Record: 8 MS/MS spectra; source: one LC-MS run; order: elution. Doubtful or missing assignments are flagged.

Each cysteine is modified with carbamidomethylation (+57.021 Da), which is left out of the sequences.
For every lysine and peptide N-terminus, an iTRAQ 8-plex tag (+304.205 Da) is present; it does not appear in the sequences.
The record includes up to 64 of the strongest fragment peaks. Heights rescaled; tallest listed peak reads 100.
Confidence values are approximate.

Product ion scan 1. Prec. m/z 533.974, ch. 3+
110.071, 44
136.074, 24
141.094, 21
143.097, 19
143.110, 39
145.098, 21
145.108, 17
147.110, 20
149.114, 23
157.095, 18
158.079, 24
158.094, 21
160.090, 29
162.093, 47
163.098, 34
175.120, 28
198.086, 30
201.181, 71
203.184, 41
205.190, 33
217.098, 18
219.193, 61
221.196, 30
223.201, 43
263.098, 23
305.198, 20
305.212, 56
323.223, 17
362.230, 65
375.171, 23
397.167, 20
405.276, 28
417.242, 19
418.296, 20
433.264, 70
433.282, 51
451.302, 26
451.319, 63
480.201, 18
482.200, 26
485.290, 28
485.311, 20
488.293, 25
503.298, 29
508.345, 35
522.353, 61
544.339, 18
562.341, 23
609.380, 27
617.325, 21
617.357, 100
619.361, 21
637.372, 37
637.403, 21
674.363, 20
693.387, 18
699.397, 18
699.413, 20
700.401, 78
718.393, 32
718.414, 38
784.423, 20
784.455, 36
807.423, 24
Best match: GAPYNALTGK
Estimated confidence: possible
Also possible: none
Assignments:
ion	m/z
imm. Y	136.074
y3 2+	305.198
intact tag	305.212
b1	362.230
a2	405.276
b2	433.264
y1	451.319
y2	508.345
y3	609.380
b4	693.387
b5	807.423

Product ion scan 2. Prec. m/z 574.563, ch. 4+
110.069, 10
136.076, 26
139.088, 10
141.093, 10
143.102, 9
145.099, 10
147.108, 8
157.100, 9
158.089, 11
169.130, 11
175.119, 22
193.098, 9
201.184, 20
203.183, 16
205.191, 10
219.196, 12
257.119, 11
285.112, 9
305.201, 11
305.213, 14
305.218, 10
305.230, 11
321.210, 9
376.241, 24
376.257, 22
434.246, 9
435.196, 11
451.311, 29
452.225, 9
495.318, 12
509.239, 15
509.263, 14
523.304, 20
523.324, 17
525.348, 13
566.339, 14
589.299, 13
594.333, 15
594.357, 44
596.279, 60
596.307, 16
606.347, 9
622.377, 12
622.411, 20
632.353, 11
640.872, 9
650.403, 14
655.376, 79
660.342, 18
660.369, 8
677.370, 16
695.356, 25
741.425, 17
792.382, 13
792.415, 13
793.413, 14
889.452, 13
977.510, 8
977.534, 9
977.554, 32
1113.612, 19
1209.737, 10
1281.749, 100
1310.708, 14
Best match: unassigned

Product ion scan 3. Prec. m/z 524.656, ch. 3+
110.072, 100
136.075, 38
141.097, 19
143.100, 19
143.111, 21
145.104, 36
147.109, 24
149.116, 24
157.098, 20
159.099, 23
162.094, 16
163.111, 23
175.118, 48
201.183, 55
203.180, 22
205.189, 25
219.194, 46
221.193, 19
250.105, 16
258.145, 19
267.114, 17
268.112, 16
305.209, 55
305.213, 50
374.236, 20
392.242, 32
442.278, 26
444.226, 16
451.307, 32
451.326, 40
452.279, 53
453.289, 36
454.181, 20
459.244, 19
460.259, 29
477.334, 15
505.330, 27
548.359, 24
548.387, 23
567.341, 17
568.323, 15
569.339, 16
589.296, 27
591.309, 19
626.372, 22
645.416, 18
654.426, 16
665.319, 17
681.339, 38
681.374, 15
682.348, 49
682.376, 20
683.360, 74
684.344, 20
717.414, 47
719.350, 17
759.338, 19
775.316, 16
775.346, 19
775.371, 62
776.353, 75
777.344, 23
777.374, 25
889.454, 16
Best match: SLPDLPPPK
Estimated confidence: possible
Also possible: none
Assignments:
ion	m/z
intact tag	305.213
b1	392.242
y1	451.326
a2	477.334
b2	505.330
y3	645.416
b4	717.414

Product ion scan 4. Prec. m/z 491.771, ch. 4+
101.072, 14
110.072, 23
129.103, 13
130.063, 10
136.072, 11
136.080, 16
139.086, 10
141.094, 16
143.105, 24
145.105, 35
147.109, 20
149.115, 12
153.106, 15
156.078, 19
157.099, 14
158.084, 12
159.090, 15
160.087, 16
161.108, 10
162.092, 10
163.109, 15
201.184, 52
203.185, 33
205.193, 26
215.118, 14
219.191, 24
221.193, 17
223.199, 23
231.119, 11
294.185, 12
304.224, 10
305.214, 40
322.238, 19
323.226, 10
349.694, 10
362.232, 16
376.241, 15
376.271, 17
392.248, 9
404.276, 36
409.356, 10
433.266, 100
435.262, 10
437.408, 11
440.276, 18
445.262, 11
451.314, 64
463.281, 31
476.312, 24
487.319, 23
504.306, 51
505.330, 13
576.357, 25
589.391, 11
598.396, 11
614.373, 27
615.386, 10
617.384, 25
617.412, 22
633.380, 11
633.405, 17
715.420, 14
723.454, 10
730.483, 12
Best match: no reliable match

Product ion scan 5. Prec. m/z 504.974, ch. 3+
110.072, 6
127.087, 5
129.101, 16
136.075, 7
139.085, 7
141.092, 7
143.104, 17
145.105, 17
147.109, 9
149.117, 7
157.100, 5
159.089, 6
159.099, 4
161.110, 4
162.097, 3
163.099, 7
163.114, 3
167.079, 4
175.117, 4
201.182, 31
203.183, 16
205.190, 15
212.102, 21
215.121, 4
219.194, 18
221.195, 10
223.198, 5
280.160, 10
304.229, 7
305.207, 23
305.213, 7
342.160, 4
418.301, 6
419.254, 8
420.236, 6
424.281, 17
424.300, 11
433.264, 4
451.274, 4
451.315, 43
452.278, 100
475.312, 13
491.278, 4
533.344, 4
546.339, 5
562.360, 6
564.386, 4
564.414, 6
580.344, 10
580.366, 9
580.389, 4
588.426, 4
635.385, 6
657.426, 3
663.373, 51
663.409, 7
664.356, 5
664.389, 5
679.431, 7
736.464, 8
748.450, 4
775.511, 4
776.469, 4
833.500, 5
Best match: FPNIGVEK as its M+1 isotope
Estimated confidence: likely
Also possible: none
Assignments:
ion	m/z
intact tag	305.213
a1	424.281
y1	451.315
b1	452.278
y2-H2O	562.360
y2	580.366
a3	635.385
b3	663.373
y3	679.431
y4	736.464
b4	776.469

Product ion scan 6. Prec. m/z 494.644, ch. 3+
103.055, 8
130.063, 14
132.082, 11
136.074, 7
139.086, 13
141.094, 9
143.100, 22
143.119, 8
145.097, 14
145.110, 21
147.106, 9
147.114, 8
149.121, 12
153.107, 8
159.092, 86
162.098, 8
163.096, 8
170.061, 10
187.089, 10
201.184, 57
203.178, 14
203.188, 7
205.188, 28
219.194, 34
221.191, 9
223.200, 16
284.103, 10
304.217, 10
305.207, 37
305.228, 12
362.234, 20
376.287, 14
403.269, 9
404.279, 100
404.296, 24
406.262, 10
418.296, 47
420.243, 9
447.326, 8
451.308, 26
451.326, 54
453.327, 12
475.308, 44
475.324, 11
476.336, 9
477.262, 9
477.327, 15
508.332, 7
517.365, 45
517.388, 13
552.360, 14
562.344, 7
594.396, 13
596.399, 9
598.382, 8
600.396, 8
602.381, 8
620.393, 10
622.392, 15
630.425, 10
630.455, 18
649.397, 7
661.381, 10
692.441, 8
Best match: VIIWNTK
Estimated confidence: possible
Also possible: none
Assignments:
ion	m/z
imm. W	159.092
a1	376.287
b1	404.279
y1	451.326
b2	517.365
y2	552.360
b3	630.455

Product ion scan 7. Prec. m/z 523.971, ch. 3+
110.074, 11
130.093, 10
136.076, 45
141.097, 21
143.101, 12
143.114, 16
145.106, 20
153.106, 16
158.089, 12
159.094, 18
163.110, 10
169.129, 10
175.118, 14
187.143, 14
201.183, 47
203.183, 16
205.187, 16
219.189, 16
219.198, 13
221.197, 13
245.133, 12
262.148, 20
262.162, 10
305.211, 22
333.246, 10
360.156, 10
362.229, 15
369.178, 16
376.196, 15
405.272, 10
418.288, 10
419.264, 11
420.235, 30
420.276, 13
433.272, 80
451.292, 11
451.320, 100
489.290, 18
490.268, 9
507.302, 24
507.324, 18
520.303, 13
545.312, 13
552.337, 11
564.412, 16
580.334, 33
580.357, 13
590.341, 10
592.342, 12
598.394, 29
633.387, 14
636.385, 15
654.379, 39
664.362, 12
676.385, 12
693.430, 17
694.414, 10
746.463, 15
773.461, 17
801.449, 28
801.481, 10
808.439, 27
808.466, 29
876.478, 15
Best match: unidentified

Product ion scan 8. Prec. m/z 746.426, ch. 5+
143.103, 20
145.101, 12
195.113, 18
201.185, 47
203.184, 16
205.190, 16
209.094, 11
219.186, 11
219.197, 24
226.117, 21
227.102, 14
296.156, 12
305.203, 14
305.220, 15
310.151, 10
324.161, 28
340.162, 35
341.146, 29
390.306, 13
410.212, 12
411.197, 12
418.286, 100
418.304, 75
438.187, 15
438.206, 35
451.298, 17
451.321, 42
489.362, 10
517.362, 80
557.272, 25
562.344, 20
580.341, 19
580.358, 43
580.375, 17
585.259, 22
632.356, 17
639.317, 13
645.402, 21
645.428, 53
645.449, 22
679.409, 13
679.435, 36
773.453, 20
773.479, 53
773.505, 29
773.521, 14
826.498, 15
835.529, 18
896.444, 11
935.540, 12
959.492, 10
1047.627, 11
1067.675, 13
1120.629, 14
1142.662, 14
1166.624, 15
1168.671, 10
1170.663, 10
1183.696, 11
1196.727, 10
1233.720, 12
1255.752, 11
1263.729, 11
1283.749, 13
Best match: not identified

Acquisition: Sample: Felis catus. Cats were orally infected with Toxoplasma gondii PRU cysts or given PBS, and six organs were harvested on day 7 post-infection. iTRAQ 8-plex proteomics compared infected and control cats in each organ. Tissue lysed in urea/thiourea, trypsin digestion, 8-plex iTRAQ labelling, SCX into 20 fractions, nanoLC on C18, TripleTOF 5600 data-dependent acquisition. Experimental condition: time: 7 days post-infection. The protease used was trypsin. The measurements were made on TripleTOF 5600.